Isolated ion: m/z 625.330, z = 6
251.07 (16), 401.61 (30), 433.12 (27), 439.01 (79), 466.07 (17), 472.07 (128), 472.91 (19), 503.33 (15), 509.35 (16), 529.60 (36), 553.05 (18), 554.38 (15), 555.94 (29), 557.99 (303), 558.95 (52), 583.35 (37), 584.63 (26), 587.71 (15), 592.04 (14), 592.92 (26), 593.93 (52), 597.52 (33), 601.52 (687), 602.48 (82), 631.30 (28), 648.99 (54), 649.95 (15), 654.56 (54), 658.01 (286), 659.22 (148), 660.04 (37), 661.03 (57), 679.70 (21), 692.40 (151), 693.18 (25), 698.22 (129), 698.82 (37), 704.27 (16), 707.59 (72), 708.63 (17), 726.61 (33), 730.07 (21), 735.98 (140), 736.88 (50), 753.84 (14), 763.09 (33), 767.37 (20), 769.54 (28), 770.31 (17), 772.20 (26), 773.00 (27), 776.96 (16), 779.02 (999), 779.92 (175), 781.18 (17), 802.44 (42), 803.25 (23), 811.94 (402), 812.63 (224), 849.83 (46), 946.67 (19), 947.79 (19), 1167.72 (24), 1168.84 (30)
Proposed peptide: HISDLYEDLRDGHNLISLLEVLSGDSLPREKGR
Certainty: fairly confident, 90%
Monoisotopic mass: 3745.9388 Da | Matched intensity: 60% | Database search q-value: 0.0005 | From protein: Plectin (PLEC, Q15149) | Residues: 199-231 | Taxon: Homo sapiens | Observed mass: 3745.936 Da
Peaks accounted for:
557.99 → y10^2+
601.52 → y11^2+ +S
658.01 → y12^2+ +L
698.22 → b18^3+
735.98 → b19^3+ +L
779.02 → b20^3+ +E
811.94 → b21^3+ +V
472.07 → y8^2+ or y4-17
692.40 → b18-18^3+ or b18-17^3+

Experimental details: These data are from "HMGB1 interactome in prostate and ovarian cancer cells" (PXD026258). Sample organism: Homo sapiens. Recorded for this sample: material: cancer cells. Enzyme: trypsin. Instrument = LTQ Orbitrap Velos; fragmentation = CID. Fragment tolerance: 0.5 m/z.